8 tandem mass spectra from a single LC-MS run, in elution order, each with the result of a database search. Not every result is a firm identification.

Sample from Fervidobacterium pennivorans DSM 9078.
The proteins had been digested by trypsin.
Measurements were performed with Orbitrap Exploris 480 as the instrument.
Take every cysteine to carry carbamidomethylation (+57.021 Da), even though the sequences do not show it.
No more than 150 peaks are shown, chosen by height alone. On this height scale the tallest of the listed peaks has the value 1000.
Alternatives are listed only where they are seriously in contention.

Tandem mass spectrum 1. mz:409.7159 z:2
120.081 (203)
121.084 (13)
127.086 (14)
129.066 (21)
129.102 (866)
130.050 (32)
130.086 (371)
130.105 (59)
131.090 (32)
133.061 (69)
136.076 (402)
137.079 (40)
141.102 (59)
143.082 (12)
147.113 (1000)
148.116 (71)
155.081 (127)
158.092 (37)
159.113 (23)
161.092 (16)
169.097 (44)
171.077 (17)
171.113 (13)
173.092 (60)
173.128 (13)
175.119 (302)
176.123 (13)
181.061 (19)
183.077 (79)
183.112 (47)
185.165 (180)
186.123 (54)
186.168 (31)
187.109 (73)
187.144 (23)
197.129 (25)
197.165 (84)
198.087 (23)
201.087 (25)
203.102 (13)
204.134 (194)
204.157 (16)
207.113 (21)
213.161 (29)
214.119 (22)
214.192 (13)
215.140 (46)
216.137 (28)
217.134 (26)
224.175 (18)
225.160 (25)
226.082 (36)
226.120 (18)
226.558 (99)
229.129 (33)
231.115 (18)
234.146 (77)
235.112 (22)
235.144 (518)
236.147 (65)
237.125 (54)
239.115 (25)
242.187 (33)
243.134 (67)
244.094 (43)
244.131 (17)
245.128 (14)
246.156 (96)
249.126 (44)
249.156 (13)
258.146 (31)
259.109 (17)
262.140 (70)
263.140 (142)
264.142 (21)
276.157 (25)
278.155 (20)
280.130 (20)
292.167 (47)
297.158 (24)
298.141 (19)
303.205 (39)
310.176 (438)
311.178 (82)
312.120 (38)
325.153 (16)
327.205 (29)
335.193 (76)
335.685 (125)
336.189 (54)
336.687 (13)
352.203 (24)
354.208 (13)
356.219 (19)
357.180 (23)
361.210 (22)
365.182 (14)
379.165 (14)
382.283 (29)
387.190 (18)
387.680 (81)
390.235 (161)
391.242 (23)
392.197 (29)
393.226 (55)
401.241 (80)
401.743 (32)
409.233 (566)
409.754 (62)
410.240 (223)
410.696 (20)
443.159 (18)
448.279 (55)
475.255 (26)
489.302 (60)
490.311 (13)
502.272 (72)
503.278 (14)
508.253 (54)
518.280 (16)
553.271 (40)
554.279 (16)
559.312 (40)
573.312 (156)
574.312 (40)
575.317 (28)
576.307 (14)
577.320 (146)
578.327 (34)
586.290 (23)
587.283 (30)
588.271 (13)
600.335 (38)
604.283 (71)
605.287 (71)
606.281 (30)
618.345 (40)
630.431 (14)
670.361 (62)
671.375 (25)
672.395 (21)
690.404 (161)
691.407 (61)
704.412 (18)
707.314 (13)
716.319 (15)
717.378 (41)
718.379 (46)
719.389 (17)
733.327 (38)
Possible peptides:
  EAEVSVGK, 99%
Modifications: none
Precursor mass error: -1.1 ppm
Cleavages seen: 6 of 7
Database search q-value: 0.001
Taxon: Fervidobacterium pennivorans
Neutral mass: 817.417 Da
Marked peaks:
mz,ion
129.102,y1-H2O
130.086,y1-NH3
130.105,y1-H2O M+1
131.090,y1-NH3 M+1
147.113,y1
148.116,y1 M+1
173.092,a2
183.077,b2-H2O
186.123,y2-H2O
187.109,y2-NH3
201.087,b2
204.134,y2
226.120,int SVG-H2O
244.131,int SVG
303.205,y3
312.120,b3-H2O
387.190,int AEVS
390.235,y4
391.242,y4 M+1
489.302,y5
600.335,y6-H2O
618.345,y6
671.375,y7-H2O

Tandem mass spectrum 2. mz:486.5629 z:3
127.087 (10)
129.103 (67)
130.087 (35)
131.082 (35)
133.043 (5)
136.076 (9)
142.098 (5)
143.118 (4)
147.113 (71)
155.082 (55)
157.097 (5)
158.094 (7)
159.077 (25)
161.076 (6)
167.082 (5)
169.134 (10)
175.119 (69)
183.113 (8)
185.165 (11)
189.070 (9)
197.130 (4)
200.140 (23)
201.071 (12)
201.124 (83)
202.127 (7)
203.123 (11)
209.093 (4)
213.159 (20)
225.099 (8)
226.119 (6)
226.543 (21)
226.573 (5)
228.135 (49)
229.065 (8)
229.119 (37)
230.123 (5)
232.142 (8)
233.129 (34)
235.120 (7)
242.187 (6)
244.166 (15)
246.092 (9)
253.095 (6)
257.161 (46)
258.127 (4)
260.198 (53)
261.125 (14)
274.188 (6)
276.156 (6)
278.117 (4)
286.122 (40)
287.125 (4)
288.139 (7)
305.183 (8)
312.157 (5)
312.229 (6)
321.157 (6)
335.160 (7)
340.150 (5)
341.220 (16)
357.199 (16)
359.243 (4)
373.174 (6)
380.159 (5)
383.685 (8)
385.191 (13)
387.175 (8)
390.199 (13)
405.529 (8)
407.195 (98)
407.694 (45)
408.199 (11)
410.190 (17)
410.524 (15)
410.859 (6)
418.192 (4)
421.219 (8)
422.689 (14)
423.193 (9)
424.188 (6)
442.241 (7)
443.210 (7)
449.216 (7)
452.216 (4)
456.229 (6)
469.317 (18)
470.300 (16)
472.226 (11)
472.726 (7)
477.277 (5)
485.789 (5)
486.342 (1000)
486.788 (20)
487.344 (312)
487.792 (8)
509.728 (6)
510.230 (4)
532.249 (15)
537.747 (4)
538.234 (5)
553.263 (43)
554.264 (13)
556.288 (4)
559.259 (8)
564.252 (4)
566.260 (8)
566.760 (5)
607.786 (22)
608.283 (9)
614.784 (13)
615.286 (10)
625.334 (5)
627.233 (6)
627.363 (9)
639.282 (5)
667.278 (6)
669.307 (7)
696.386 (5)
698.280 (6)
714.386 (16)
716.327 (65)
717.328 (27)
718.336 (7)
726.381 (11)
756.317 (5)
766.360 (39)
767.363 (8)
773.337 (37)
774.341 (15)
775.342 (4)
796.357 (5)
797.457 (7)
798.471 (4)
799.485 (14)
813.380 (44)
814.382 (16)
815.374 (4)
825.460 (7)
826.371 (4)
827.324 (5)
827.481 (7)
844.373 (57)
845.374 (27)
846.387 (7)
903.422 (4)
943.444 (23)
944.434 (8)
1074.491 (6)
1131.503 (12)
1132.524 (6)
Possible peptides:
  VEPGMVAGCNHSAK at M+1, 99%
Modifications: only the fixed ones
Cleavages seen: 10 of 13
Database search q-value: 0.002
Taxon: Fervidobacterium pennivorans
Neutral mass: 1456.667 Da (M+1 peak)
Marked peaks:
mz,ion
129.103,y1-H2O
130.087,y1-NH3
133.043,immonium C(cam)
147.113,y1
200.140,y2-H2O
201.124,a2
202.127,a2 M+1
228.135,int VAG
229.119,b2
230.123,b2 M+1
286.122,int PGM
287.125,int PGM M+1
288.139,int GMV
305.183,y3
385.191,int PGMV
387.175,y7++
410.190,y12+++
410.524,y12+++ M+1
410.859,y12+++ M+2
422.689,y8++
423.193,y8++ M+1
442.241,y4
456.229,int PGMVA
472.226,y9++
472.726,y9++ M+1
537.747,y10++
556.288,y5
566.260,y11++
566.760,y11++ M+1
614.784,y12++
615.286,y12++ M+1
756.317,y7-NH3
773.337,y7
774.341,y7 M+1
775.342,y7 M+2
826.371,y8-H2O
844.373,y8
845.374,y8 M+1
943.444,y9
1074.491,y10
1131.503,y11

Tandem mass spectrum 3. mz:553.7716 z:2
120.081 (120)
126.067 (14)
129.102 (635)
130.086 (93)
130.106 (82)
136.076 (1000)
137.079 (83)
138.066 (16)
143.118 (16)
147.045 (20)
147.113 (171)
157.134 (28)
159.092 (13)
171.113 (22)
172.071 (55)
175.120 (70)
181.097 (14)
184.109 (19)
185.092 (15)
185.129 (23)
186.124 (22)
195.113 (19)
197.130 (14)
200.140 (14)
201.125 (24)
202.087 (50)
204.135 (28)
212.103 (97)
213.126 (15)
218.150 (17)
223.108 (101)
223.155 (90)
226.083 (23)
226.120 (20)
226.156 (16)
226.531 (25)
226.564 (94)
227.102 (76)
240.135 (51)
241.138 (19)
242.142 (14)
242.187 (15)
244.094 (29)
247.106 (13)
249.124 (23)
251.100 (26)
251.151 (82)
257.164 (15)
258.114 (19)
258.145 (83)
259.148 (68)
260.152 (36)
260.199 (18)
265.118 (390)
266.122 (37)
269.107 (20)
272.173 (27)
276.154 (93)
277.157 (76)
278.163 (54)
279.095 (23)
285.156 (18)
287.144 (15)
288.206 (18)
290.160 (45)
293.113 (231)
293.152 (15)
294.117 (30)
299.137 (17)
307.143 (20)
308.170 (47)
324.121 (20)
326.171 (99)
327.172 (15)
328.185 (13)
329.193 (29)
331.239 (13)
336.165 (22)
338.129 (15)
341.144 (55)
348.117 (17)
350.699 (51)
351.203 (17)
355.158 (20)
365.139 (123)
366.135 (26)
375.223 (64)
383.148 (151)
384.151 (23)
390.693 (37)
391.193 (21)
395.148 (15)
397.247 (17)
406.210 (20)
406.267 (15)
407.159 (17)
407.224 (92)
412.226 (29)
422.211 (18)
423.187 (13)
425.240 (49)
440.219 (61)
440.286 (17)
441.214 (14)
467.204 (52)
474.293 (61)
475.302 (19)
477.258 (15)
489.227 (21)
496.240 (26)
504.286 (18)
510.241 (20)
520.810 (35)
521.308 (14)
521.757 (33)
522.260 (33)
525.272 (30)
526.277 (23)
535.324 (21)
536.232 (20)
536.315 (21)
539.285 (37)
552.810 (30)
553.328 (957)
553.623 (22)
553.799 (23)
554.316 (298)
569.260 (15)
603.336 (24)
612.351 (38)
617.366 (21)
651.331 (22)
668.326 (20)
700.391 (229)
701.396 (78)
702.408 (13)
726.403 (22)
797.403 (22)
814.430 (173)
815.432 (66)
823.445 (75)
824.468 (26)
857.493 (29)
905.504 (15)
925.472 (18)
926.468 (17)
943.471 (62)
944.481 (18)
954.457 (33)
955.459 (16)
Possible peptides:
  YENPEVVEK, 99%
Modifications: none
Precursor mass error: -0.5 ppm
Cleavages seen: 8 of 8
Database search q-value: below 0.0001
Taxon: Fervidobacterium pennivorans
Neutral mass: 1105.529 Da
Marked peaks:
mz,ion
129.102,y1-H2O
130.086,y1-NH3
130.106,y1-H2O M+1
136.076,immonium Y
137.079,immonium Y M+1
147.113,y1
184.109,int NP-CO
212.103,int NP
226.083,int EN-H2O
227.102,int PE
244.094,int EN
258.145,y2-H2O
265.118,a2
266.122,a2 M+1
276.154,y2
293.113,b2
294.117,b2 M+1
326.171,int PEV
327.172,int PEV M+1
328.185,int EVV
341.144,int ENP
350.699,y6++
351.203,y6++ M+1
375.223,y3
407.159,b3
425.240,int PEVV
474.293,y4
475.302,y4 M+1
603.336,y5
700.391,y6
701.396,y6 M+1
797.403,y7-NH3
814.430,y7
815.432,y7 M+1
925.472,y8-H2O
926.468,y8-H2O M+1
943.471,y8
944.481,y8 M+1

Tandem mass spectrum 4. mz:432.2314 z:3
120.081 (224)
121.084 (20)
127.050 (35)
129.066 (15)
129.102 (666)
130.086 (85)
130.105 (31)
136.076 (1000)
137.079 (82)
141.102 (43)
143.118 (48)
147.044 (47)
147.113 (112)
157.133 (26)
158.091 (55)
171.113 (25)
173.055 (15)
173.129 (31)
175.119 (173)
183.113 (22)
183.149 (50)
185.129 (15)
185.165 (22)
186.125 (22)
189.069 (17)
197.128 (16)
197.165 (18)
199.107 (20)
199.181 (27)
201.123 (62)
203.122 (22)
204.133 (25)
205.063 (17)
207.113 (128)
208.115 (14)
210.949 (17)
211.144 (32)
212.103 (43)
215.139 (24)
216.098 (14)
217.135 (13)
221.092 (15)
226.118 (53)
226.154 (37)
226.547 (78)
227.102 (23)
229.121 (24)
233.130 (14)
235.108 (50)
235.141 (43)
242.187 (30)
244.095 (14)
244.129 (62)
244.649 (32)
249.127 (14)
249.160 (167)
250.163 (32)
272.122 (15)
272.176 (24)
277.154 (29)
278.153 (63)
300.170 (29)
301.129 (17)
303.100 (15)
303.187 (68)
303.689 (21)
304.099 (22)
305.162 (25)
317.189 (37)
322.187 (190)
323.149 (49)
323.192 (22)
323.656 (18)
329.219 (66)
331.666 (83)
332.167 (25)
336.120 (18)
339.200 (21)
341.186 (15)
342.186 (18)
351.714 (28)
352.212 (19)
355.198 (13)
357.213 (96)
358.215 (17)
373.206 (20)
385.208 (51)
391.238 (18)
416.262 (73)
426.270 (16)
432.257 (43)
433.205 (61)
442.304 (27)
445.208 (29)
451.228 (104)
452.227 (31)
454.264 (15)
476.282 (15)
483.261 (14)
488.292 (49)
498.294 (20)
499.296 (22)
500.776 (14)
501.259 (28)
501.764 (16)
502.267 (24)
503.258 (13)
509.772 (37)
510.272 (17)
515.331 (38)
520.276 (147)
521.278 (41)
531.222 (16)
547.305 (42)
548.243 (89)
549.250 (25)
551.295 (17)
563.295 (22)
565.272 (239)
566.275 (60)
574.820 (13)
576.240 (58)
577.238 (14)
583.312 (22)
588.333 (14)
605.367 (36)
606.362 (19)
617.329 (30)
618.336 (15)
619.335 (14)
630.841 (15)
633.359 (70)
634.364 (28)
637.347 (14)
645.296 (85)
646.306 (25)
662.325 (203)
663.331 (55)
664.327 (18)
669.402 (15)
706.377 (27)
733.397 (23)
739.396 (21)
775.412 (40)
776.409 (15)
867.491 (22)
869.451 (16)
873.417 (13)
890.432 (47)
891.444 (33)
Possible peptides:
  YIKDIPNEFR, 99%
Modifications: none
Precursor mass error: +0.5 ppm
Cleavages seen: 8 of 9
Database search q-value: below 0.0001
Taxon: Fervidobacterium pennivorans
Neutral mass: 1293.672 Da
Marked peaks:
mz,ion
120.081,immonium F
121.084,immonium F M+1
136.076,immonium Y
137.079,immonium Y M+1
158.091,y1-NH3
175.119,y1
183.149,int IP-CO
211.144,int IP
212.103,int PN
226.118,y3++
242.187,int IK
244.129,int KD
249.160,a2
250.163,a2 M+1
277.154,b2
305.162,y2-NH3
322.187,y2
323.149,y5-NH3++
323.192,y2 M+1
331.666,y5++
332.167,y5++ M+1
357.213,int IKD
358.215,int IKD M+1
451.228,y3
452.227,y3 M+1
454.264,int KDIP
501.259,y8-NH3++
501.764,y8-NH3++ M+1
509.772,y8++
510.272,y8++ M+1
520.276,b4
521.278,b4 M+1
548.243,y4-NH3
549.250,y4-NH3 M+1
565.272,y4
566.275,y4 M+1
605.367,a5
633.359,b5
634.364,b5 M+1
645.296,y5-NH3
662.325,y5
663.331,y5 M+1
775.412,y6
776.409,y6 M+1
873.417,y7-NH3
890.432,y7

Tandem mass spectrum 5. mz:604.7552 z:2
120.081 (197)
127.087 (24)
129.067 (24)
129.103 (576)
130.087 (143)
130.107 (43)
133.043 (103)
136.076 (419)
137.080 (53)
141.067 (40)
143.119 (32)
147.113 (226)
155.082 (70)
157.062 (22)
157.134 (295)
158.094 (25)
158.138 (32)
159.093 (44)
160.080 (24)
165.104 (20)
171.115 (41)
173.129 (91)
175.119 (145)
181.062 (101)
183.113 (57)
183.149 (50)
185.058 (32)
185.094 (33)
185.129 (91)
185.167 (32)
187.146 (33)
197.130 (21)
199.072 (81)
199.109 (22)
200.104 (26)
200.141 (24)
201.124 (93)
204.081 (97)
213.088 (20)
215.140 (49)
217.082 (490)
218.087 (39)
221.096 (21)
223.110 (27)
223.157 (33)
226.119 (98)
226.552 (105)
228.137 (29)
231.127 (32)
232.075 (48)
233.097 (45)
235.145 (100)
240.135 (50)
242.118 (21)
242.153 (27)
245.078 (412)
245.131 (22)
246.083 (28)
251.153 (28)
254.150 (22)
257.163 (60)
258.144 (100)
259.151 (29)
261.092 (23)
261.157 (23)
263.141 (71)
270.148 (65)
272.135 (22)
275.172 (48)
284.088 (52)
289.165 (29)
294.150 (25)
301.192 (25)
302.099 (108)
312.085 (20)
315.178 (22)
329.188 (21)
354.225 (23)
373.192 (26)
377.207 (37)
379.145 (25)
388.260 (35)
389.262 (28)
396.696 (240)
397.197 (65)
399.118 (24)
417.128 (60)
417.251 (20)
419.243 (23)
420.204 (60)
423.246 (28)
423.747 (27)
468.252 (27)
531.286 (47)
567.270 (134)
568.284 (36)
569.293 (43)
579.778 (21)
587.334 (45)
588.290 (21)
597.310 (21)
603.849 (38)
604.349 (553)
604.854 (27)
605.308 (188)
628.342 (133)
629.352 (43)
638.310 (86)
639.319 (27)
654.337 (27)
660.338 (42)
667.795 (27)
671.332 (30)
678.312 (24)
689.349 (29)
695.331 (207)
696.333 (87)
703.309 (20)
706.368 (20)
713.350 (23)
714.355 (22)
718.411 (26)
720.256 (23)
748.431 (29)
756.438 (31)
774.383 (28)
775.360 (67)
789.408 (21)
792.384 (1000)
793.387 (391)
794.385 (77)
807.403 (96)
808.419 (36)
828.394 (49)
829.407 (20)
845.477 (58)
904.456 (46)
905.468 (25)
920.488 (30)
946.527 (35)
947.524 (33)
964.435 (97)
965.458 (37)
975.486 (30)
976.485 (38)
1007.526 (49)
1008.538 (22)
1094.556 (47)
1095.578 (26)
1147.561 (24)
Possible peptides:
  DEGDPGAFMNR, 99%
Modifications: none
Precursor mass error: +2.5 ppm
Cleavages seen: 9 of 10
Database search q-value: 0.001
Taxon: Fervidobacterium pennivorans
Neutral mass: 1207.496 Da
Marked peaks:
mz,ion
120.081,immonium F
158.094,y1-NH3
175.119,y1
217.082,a2
218.087,a2 M+1
226.119,int PGA
245.078,b2
246.083,b2 M+1
272.135,y2-NH3
284.088,b3-H2O
289.165,y2
302.099,b3
396.696,y7++
397.197,y7++ M+1
399.118,b4-H2O
417.128,b4
420.204,y3
567.270,y4
638.310,y5
639.319,y5 M+1
695.331,y6
696.333,y6 M+1
775.360,y7-NH3
792.384,y7
793.387,y7 M+1
794.385,y7 M+2
964.435,y9

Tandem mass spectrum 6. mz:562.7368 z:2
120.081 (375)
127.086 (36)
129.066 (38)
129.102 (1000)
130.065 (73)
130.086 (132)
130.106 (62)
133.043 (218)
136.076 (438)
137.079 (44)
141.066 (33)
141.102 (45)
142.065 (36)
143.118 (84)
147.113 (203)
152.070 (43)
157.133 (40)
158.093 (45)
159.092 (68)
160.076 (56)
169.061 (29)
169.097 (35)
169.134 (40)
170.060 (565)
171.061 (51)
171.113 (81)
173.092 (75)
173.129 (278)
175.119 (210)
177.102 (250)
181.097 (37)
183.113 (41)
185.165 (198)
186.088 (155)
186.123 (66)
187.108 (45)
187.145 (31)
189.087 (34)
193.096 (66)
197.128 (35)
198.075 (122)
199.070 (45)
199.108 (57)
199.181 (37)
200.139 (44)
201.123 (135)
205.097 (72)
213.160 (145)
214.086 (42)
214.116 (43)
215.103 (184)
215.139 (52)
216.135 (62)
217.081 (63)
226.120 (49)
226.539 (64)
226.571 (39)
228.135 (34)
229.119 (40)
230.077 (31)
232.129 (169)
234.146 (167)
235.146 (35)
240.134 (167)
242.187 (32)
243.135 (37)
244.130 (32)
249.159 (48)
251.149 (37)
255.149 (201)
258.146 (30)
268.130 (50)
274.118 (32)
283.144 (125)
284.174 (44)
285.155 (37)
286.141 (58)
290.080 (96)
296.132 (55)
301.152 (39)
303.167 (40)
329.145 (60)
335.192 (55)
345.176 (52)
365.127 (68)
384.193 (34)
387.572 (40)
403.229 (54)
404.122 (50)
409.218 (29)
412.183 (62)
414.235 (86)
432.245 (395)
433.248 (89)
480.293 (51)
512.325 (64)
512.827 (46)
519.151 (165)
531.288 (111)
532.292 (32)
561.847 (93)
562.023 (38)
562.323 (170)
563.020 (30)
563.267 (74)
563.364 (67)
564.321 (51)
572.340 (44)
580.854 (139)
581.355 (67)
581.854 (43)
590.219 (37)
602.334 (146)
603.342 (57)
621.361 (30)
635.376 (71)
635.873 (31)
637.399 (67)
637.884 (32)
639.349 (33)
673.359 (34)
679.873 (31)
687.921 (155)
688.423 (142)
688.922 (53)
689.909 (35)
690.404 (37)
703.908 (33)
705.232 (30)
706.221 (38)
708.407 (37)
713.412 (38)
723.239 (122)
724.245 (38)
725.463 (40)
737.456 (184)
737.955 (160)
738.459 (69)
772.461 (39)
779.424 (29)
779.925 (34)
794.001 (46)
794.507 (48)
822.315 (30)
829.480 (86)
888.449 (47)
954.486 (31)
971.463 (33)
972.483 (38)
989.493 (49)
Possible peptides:
  GFCENDVANV, 75%
Neutral mass: 1123.459 Da
Marked peaks:
mz,ion
120.081,immonium F
133.043,immonium C(cam)
177.102,a2
205.097,b2
214.116,y2-H2O
215.103,y2-NH3
232.129,y2
285.155,y3-H2O
286.141,y3-NH3
303.167,y3
365.127,b3
705.232,b6-H2O
706.221,b6-NH3
723.239,b6
724.245,b6 M+1
822.315,b7

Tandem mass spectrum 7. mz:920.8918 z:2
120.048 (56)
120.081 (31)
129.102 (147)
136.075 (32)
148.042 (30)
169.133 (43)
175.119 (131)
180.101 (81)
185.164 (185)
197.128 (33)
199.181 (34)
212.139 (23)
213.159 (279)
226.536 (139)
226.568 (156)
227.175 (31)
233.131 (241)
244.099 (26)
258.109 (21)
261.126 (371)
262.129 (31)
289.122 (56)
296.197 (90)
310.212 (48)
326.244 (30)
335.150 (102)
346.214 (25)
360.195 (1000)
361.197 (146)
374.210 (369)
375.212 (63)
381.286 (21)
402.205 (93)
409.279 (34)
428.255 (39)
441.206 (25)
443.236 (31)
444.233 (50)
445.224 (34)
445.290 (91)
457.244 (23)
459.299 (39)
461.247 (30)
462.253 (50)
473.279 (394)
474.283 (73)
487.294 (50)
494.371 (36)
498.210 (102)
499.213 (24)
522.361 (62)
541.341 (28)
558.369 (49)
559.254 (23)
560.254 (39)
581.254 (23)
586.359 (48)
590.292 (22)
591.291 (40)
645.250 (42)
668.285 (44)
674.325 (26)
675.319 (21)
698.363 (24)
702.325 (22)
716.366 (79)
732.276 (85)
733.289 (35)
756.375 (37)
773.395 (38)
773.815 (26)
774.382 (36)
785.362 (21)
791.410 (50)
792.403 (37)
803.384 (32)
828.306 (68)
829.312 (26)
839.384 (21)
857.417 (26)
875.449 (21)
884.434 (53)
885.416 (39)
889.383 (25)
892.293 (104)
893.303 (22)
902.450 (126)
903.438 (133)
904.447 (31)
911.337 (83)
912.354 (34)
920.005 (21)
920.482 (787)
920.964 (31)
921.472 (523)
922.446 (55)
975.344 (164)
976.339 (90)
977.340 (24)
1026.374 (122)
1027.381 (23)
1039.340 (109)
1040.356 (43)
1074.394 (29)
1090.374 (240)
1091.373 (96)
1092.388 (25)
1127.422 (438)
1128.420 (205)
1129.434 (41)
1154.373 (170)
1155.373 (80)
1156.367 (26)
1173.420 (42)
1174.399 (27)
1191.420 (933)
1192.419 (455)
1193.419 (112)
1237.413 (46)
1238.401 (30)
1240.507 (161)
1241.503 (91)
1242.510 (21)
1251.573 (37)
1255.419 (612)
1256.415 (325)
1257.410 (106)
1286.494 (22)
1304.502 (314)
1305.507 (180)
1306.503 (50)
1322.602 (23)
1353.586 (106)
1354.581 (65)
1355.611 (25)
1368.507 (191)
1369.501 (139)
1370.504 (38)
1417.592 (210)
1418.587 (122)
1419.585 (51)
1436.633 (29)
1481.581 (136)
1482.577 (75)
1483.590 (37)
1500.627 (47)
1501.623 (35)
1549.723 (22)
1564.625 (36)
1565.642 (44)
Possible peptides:
  VLM[+15.9949]LITDM[+31.9898]CSMYCR, 65%
  VLM[+15.9949]LITDMCSM[+31.9898]YCR, 25%
Taxon: Fervidobacterium pennivorans
Neutral mass: 1839.769 Da
Marked peaks (top candidate):
mz,ion
136.075,immonium Y
175.119,y1
185.164,a2
213.159,b2
296.197,b3-CH4SO
335.150,y2
360.195,b3
361.197,b3 M+1
374.210,int LM[+15.9949]L
375.212,int LM[+15.9949]L M+1
409.279,b4-CH4SO
473.279,b4
474.283,b4 M+1
487.294,int LM[+15.9949]LI
498.210,y3
499.213,y3 M+1
522.361,b5-CH4SO
558.369,a5
586.359,b5
1039.340,y7
1154.373,y8
1155.373,y8 M+1
1156.367,y8 M+2
1237.413,y9-H2O
1255.419,y9
1256.415,y9 M+1
1257.410,y9 M+2
1368.507,y10
1369.501,y10 M+1
1370.504,y10 M+2
1481.581,y11
1482.577,y11 M+1
1483.590,y11 M+2
1564.625,y12-CH4SO

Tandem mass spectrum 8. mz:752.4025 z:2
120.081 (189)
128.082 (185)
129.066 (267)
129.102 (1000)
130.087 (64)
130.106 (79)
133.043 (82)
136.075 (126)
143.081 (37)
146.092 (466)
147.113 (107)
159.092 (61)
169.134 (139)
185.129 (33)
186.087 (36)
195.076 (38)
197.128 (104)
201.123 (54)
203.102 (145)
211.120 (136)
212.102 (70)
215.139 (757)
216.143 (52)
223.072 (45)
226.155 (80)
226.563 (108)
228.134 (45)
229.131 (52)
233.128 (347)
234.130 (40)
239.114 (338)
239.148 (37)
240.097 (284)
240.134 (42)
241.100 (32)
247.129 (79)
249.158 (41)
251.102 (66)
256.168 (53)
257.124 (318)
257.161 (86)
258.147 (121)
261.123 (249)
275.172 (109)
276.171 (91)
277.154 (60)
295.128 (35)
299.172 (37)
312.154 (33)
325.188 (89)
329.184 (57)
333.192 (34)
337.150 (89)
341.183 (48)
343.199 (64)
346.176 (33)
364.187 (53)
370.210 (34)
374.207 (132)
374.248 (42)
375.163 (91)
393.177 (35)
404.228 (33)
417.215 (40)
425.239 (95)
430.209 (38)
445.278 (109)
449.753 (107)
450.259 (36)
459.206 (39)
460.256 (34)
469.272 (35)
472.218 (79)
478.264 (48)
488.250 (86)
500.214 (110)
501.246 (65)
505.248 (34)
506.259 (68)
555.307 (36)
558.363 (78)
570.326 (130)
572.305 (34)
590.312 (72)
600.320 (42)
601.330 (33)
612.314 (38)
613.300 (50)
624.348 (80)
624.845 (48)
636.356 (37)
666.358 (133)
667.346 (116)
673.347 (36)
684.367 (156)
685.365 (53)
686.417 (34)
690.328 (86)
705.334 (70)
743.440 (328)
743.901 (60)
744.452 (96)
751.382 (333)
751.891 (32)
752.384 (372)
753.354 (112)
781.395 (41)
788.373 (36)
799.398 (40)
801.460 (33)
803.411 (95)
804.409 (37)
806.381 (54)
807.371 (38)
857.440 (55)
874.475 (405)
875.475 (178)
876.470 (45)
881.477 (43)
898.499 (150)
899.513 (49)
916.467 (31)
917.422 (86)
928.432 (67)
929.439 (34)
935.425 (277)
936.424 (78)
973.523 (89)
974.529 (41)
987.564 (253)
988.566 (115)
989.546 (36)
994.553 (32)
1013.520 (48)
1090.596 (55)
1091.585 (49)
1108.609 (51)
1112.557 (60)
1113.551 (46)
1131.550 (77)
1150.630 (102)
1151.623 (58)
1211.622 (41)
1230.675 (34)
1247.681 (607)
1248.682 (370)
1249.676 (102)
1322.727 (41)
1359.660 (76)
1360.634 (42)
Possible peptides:
  QQPYLMGQLAVQK, 99%
Modifications: none
Precursor mass error: -0.7 ppm
Cleavages seen: 10 of 12
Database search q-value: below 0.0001
Taxon: Fervidobacterium pennivorans
Neutral mass: 1502.790 Da
Marked peaks:
mz,ion
129.102,y1-H2O
130.087,y1-NH3
130.106,y1-H2O M+1
136.075,immonium Y
147.113,y1
229.131,a2
239.114,b2-H2O
240.097,b2-NH3
241.100,b2-NH3 M+1
257.124,b2
257.161,y2-H2O
258.147,y2-NH3
275.172,y2
299.172,int GQL
337.150,b3-NH3
370.210,int GQLA
374.207,int PYL
430.209,int LMGQ
445.278,y4
500.214,b4-NH3
505.248,int PYLM
558.363,y5
612.314,b5-H2O
613.300,b5-NH3
624.348,y11++
624.845,y11++ M+1
686.417,y6
690.328,int PYLMGQ
743.440,y7
874.475,y8
875.475,y8 M+1
876.470,y8 M+2
928.432,b8-H2O
929.439,b8-H2O M+1
987.564,y9
988.566,y9 M+1
1112.557,b10-H2O
1113.551,b10-H2O M+1
1150.630,y10
1211.622,b11-H2O
1247.681,y11
1248.682,y11 M+1
1249.676,y11 M+2